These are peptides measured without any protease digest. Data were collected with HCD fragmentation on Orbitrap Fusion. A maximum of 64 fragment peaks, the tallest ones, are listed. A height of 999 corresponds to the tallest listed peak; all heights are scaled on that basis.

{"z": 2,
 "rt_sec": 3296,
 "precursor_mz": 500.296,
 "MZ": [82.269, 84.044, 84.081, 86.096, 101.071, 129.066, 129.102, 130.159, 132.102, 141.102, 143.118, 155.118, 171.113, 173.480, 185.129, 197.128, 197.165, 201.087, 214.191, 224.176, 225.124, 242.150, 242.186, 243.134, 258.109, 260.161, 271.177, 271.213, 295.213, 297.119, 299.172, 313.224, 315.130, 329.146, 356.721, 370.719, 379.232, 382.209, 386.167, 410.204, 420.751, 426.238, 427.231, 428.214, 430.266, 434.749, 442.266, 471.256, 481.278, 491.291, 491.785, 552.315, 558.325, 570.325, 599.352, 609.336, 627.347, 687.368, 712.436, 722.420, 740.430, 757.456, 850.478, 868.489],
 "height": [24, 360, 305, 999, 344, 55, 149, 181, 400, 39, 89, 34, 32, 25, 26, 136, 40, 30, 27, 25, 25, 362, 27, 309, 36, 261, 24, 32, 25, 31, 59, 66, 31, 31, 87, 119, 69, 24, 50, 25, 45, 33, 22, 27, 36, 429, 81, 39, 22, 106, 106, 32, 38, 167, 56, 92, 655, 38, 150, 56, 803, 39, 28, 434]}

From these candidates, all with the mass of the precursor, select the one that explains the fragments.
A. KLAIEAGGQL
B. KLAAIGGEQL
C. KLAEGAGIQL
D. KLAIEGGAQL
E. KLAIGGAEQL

C fits best. Counting the matched b and y ions gives 9 for A, 9 for B, 14 for C, 9 for D and 9 for E.

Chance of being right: 99%
Assignments: y1 +L at 132.102; y2 +Q at 260.161; y4 +GI at 430.266; y6 +GA at 558.325; y7 +E at 687.368; b2 +KL at 242.186; b3 +A at 313.224; b4 +E at 442.266; b6 +GA at 570.325; b7 +G at 627.347; b8 +I at 740.430; b8++ at 370.719; b9 +Q at 868.489; b9++ at 434.749; y2-H2O at 242.150; y2-NH3 at 243.134; b2-H2O at 224.176; b3-H2O at 295.213; b5-H2O at 481.278; b6-H2O at 552.315; b7-H2O at 609.336; b8-H2O at 722.420; b9-H2O at 850.478; b9-NH3++ at 426.238; a2 at 214.191; a7 at 599.352; a8 at 712.436; prec-H2O++ at 491.291; prec-NH3++ at 491.785; int GA at 129.066; int GI-CO at 143.118; int GI at 171.113; int LA at 185.129; int AE at 201.087; int AEG at 258.109; int GIQ at 299.172; int EGAG at 315.130; int AEGA at 329.146; imm(E-H2O) at 84.044; imm(K-NH3) at 84.081; imm(L/I) at 86.096; imm(Q) at 101.071